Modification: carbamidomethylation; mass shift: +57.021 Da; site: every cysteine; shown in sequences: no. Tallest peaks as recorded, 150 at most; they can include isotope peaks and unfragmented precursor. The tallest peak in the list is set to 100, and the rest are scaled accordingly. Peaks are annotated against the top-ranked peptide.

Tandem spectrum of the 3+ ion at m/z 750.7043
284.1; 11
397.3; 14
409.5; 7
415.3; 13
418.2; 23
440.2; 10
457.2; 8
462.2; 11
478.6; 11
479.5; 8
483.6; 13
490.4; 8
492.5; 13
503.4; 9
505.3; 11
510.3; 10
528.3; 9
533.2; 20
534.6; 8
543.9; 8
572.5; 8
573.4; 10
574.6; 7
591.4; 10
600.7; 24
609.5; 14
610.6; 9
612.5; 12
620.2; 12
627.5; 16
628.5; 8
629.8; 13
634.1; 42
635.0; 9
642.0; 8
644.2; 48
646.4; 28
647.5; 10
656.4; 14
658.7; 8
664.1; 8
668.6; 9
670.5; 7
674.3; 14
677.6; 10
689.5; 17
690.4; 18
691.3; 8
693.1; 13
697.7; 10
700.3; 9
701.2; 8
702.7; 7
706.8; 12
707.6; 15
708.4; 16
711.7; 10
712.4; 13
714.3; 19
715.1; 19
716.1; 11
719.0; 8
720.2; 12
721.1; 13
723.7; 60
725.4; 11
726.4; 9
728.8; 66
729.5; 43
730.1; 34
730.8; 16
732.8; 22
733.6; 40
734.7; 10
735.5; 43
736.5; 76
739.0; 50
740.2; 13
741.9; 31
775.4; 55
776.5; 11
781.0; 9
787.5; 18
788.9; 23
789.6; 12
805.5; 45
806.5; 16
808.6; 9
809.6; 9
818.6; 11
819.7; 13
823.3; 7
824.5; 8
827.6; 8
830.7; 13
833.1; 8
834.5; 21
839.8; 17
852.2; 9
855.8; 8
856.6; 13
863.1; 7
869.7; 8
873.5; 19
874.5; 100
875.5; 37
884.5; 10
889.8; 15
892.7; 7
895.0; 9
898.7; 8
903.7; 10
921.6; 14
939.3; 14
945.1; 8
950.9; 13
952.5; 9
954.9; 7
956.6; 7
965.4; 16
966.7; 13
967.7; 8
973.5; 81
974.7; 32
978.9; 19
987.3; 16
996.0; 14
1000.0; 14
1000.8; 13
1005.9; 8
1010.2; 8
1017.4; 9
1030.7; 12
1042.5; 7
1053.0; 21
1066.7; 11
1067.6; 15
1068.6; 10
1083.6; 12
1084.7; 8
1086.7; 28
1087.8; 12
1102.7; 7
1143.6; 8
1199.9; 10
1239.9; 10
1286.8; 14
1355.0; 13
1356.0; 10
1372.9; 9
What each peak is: 505.3 y5 | 634.1 y6 +E | 735.5 y7 +T | 834.5 y8 +V | 921.6 y9 +S | 723.7 y14++ | 839.8 y16++ +TM | 573.4 b5 | 674.3 b6 +T | 805.5 b7 +M | 1030.7 b9 +PQ | 1143.6 b10 +L | 572.5 b10++ | 873.5 b16++ | 952.5 b18++ +GT | 884.5 b8-H2O | 635.0 y6 isotope | 806.5 b7 isotope
ID: AIEQMTMPQLGESVTEGTISK (0.90)
Mods: none
Molecular formula: C94H160N24O35S2
Monoisotopic mass: 2249.0919 Da
Matched intensity: 15%
Backbone bonds with an ion: 11 of 20
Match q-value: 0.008
Protein: Lipoamide acyltransferase component of branched-chain alpha-keto acid dehydrogenase complex (bfmBB, P37942)
Protein's organism: Bacillus subtilis
Stretches of unproven order: A1-M5, P8-Q9, G11-E12, G17-T18, I19-K21

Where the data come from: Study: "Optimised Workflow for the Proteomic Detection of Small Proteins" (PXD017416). Sampled organism(s): Bacillus subtilis subsp. subtilis str. 168. Recorded for this sample: strain: 168 trp+; material: cells; extract: Lys-C digest; method: LTQ Orbitrap Elite, CID. Fragmentation | CID. MS2 resolution: low (0.5 m/z tolerance).